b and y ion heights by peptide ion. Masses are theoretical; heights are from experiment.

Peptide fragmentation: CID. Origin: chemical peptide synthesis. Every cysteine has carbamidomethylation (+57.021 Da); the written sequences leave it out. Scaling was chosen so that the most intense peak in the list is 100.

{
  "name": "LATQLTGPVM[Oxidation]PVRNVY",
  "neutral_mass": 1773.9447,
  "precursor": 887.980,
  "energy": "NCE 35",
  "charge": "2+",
  "peak_mz": [414.235, 497.263, 527.319, 551.294, 628.366, 650.362, 681.366, 685.388, 690.887, 745.395, 747.415, 782.441, 795.919, 797.443, 831.438, 894.450, 993.519, 1028.544, 1090.571, 1147.593, 1224.666, 1248.641, 1361.725, 1380.767],
  "y": [2.00, 1.00, 4.00, 16.00, 6.00, 3.00, 2.00, 5.00, 2.00, 5.00, 37.01, 1.00, 11.00, 100.00, 4.00, 7.00, 2.00, 12.00, 17.00, 24.00, 10.00, 17.00, 5.00, 3.00],
  "assignment": ["b4", "y8++", "b5", "y4", "b6", "y5", "y12++", "b7", "b13++", "y13++", "y6", "b8", "y14++", "b15++", "y15++", "y7", "y8", "b10", "y9", "y10", "b12", "y11", "y12", "b13"]
}

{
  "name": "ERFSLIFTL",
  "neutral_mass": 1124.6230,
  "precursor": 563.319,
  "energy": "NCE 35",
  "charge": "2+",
  "peak_mz": [233.150, 380.218, 447.248, 493.302, 497.771, 498.797, 633.336, 746.420, 893.488, 994.536],
  "y": [22.73, 36.35, 9.09, 4.54, 100.00, 4.54, 9.09, 50.00, 34.08, 6.82],
  "assignment": ["y2", "y3", "b7++", "y4", "b8++", "y8++", "b5", "b6", "b7", "b8"]
}

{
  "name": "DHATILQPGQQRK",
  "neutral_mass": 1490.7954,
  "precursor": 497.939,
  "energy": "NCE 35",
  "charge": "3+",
  "peak_mz": [147.113, 213.093, 253.093, 269.635, 303.214, 308.680, 324.130, 326.177, 357.206, 390.206, 421.236, 425.178, 431.272, 438.732, 467.243, 477.778, 534.320, 538.262, 559.331, 584.844, 616.353, 620.362, 651.346, 673.352, 713.405, 779.405, 841.464],
  "y": [1.15, 2.30, 31.03, 1.15, 8.04, 1.15, 11.49, 5.75, 41.38, 5.75, 4.60, 20.69, 4.60, 3.45, 11.49, 12.65, 6.90, 12.65, 3.45, 44.82, 5.75, 100.00, 14.94, 4.60, 50.59, 8.04, 2.30],
  "assignment": ["y1", "b4++", "b2", "b5++", "y2", "y5++", "b3", "b6++", "y6++", "b7++", "y7++", "b4", "y3", "b8++", "b9++", "y8++", "y9++", "b5", "y4", "y10++", "y5", "y11++", "b6", "b12++", "y6", "b7", "y7"]
}

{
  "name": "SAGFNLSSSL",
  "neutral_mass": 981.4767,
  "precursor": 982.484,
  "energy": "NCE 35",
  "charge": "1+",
  "peak_mz": [306.166, 363.166, 393.198, 477.209, 506.282, 590.293, 677.325, 764.357, 824.415, 851.389],
  "y": [1.75, 15.78, 3.51, 29.83, 1.75, 64.89, 45.61, 61.43, 3.51, 100.00],
  "assignment": ["y3", "b4", "y4", "b5", "y5", "b6", "b7", "b8", "y8", "b9"]
}

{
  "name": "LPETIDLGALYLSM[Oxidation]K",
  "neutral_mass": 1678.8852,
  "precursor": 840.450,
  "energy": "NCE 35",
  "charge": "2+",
  "peak_mz": [294.148, 340.187, 381.180, 441.234, 494.264, 506.281, 554.318, 620.336, 657.328, 669.345, 670.860, 735.381, 770.412, 782.429, 783.908, 898.470, 910.488, 1011.554, 1023.572, 1126.581, 1186.635, 1239.665, 1299.719, 1340.713, 1469.756, 1533.787],
  "y": [7.14, 10.71, 17.86, 10.71, 14.28, 3.57, 16.08, 1.79, 42.85, 39.28, 19.64, 3.57, 35.72, 26.78, 100.00, 85.69, 14.28, 37.50, 16.08, 91.06, 14.28, 30.35, 14.28, 23.22, 14.28, 5.36],
  "assignment": ["y2", "b3", "y3", "b4", "y4", "y9++", "b5", "y11++", "y5", "b6", "y12++", "y13++", "y6", "b7", "y14++", "y8", "b9", "y9", "b10", "y10", "b11", "y11", "b12", "y12", "y13", "b14"]
}

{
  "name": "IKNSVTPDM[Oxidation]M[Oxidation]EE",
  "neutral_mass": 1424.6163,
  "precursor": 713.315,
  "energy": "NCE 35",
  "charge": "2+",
  "peak_mz": [242.186, 424.138, 443.261, 542.330, 571.174, 639.789, 643.377, 656.773, 686.201, 783.254, 855.457, 884.301, 983.370, 1002.492, 1070.402, 1149.528, 1184.445],
  "y": [1.00, 2.00, 1.00, 36.01, 6.00, 10.00, 64.99, 2.00, 3.00, 100.00, 6.00, 74.02, 2.00, 2.00, 2.00, 2.00, 6.00],
  "assignment": ["b2", "y3", "b4", "b5", "y4", "b11++", "b6", "y11++", "y5", "y6", "b8", "y7", "y8", "b9", "y9", "b10", "y10"]
}

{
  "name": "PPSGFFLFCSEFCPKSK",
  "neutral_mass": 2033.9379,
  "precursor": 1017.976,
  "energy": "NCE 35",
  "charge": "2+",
  "peak_mz": [339.166, 362.240, 459.293, 486.235, 491.737, 571.752, 619.323, 633.303, 645.286, 701.828, 746.387, 766.392, 775.363, 848.897, 877.407, 893.456, 895.434, 901.407, 920.923, 944.923, 969.450, 982.466, 1053.486, 1140.518, 1142.497, 1269.561, 1289.565, 1402.649, 1416.629, 1549.718, 1576.660, 1696.786, 1753.808, 1801.808, 1840.840],
  "y": [6.00, 6.00, 75.98, 22.00, 4.00, 4.00, 32.01, 36.01, 10.00, 8.00, 56.01, 56.01, 12.00, 12.00, 22.00, 50.00, 36.01, 8.00, 28.00, 64.01, 100.00, 98.00, 22.00, 10.00, 68.02, 52.00, 83.98, 50.00, 36.01, 43.99, 77.98, 2.00, 8.00, 14.00, 14.00],
  "assignment": ["b4", "y3", "y4", "b5", "y8++", "y9++", "y5", "b6", "y10++", "y11++", "b7", "y6", "y12++", "y13++", "y14++", "b8", "y7", "b15++", "y15++", "b16++", "y16++", "y8", "b9", "b10", "y9", "b11", "y10", "y11", "b12", "y12", "b13", "y13", "y14", "b15", "y15"]
}

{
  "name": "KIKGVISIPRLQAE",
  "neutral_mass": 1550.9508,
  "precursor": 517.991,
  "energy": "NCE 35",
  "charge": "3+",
  "peak_mz": [219.098, 242.186, 320.231, 357.201, 363.747, 370.281, 413.743, 420.289, 457.259, 460.240, 468.816, 526.371, 546.866, 603.408, 616.341, 639.455, 667.438, 702.956, 712.435, 713.394, 726.487, 826.478, 839.571, 913.510],
  "y": [5.00, 2.00, 7.00, 25.00, 6.00, 2.00, 4.00, 37.99, 2.00, 4.00, 17.00, 4.00, 2.00, 4.00, 3.00, 16.00, 47.00, 43.99, 5.00, 100.00, 16.00, 2.00, 12.00, 5.00],
  "assignment": ["y2", "b2", "b6++", "y6++", "b7++", "b3", "y7++", "b8++", "y8++", "y4", "b9++", "b5", "b10++", "b11++", "y5", "b6", "b12++", "b13++", "y13++", "y6", "b7", "y7", "b8", "y8"]
}

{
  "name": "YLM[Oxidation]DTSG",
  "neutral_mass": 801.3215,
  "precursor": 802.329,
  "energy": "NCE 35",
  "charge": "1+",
  "peak_mz": [424.190, 526.181, 539.217, 639.265, 640.265, 727.297],
  "y": [13.00, 18.99, 23.00, 3.00, 100.00, 64.99],
  "assignment": ["b3", "y5", "b4", "y6", "b5", "b6"]
}

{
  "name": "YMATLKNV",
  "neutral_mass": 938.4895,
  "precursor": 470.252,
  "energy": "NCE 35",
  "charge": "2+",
  "peak_mz": [232.129, 295.111, 360.224, 366.148, 388.720, 411.713, 574.356, 580.280, 645.393, 708.375, 776.433, 822.418],
  "y": [6.00, 35.01, 8.00, 11.00, 2.00, 8.00, 20.00, 6.00, 100.00, 7.00, 5.00, 7.00],
  "assignment": ["y2", "b2", "y3", "b3", "y7++", "b7++", "y5", "b5", "y6", "b6", "y7", "b7"]
}

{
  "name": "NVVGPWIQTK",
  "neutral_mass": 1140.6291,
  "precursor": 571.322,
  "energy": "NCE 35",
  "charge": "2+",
  "peak_mz": [214.119, 248.160, 313.187, 370.208, 376.219, 386.721, 415.232, 464.766, 489.303, 514.300, 653.341, 766.425, 772.435, 829.457, 894.483, 928.525, 995.531],
  "y": [31.01, 2.00, 33.01, 10.00, 4.00, 5.00, 2.00, 30.00, 3.00, 4.00, 1.00, 4.00, 23.00, 79.00, 3.00, 100.00, 4.00],
  "assignment": ["b2", "y2", "b3", "b4", "y3", "y6++", "y7++", "y8++", "y4", "y9++", "b6", "b7", "y6", "y7", "b8", "y8", "b9"]
}